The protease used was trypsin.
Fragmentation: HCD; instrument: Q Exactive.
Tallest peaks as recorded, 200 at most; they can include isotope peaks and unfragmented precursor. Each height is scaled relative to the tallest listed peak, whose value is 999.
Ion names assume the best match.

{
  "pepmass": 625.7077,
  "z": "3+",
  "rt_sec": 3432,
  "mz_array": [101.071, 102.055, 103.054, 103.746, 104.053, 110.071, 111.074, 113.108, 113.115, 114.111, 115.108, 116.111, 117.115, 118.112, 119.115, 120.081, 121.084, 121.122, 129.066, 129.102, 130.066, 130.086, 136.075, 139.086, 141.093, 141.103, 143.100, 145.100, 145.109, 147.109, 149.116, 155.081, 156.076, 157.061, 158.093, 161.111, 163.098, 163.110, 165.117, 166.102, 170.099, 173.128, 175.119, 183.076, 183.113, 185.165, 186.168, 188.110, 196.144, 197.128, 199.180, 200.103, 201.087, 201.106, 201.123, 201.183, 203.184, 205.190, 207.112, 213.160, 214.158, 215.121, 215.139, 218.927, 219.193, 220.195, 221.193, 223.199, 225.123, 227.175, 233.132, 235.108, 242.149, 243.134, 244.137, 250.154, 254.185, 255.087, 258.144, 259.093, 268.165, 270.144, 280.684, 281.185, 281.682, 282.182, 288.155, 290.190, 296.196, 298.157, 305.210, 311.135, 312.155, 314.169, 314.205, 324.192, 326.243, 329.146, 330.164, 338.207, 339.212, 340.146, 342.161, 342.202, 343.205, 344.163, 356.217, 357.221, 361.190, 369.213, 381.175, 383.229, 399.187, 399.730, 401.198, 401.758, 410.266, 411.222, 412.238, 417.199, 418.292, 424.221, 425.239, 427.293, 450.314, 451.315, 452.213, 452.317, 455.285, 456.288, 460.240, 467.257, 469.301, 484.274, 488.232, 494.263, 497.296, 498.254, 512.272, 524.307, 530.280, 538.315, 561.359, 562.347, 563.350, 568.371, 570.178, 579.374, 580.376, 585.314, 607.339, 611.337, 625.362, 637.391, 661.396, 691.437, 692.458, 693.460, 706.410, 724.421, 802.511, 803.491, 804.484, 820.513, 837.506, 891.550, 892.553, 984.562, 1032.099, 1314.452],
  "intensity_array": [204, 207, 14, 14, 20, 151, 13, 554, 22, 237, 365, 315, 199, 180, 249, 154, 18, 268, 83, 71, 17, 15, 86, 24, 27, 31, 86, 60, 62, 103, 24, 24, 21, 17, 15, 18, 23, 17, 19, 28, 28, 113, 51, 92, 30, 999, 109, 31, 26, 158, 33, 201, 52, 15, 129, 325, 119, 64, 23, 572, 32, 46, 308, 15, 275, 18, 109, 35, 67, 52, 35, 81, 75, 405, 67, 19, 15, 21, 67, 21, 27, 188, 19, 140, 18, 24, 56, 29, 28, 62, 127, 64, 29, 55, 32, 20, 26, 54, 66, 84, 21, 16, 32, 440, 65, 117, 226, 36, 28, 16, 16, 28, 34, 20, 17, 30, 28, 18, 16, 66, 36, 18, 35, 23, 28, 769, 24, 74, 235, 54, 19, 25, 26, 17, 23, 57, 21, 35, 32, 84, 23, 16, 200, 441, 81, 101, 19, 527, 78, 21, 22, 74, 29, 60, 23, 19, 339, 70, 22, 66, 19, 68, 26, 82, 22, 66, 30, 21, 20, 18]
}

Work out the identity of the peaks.
a2 = 185.17 | y1 = 451.32 | b2 = 213.16 | reporter = 113.11 | y2 = 579.37 | y2-NH3 = 562.35 | b3 = 342.20 | internal IE = 243.13 | reporter = 115.11 | y3 = 692.46 | reporter = 116.11 | internal IE-CO = 215.14 | reporter = 121.12 | reporter = 119.12 | reporter = 114.11 | b4 = 455.29 | internal IEL = 356.22 | immonium E = 102.06 | immonium Q = 101.07 | internal AQ = 200.10 | reporter = 117.12 | internal LSS-H2O = 270.14 | reporter = 118.11 | internal LS = 201.12 | whole tag = 305.21 | internal LS-CO = 173.13 | a2 isotope = 186.17 | b5 = 568.37 | internal EA-H2O = 183.08 | internal IEL-H2O = 338.21 | y4 = 820.51 | y2-NH3 isotope = 563.35 | y2 isotope = 580.38 | internal QI = 242.15 | y1 isotope = 452.32 | y3 isotope = 693.46 | y4-NH3 = 803.49 | internal IE isotope = 244.14 | internal IE-H2O = 225.12 | internal SLE = 330.16 | b7-H2O = 724.42 | y5 = 891.55 | internal SSLE = 417.20 | b3 isotope = 343.21 | internal EAQ-H2O = 311.14 | b6-H2O = 637.39 | internal LSS = 288.16 | internal LEA = 314.17 | b4 isotope = 456.29 | internal EAQ = 329.15 | internal LL = 227.18 | internal EA = 201.09 | internal IEL isotope = 357.22 | internal LL-CO = 199.18 | a3 = 314.21 | y5 isotope = 892.55 | internal LS-H2O = 183.11 | internal SLE-H2O = 312.16 | y2++ = 290.19 | internal IELL = 469.30 | a4 = 427.29 | b8-H2O = 837.51 | reporter = 113.12 | internal IEL-H2O isotope = 339.21 | b9 = 984.56 | b3-H2O = 324.19 | y2-NH3++ = 281.68 | internal SLEA = 401.20 | internal AQ isotope = 201.11

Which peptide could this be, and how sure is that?
VIELLSSLEAQIQK(+304.21) - high

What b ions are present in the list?
b2, b3, b4, b5 and b9.

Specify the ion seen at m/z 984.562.
The signal at m/z 984.562 is annotated b9: the first 9 residues (VIELLSSLE), charge 1+.

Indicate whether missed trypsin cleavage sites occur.
No missed sites.

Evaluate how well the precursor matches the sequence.
The deviation from the calculated m/z of 625.7083 is -1.0 ppm.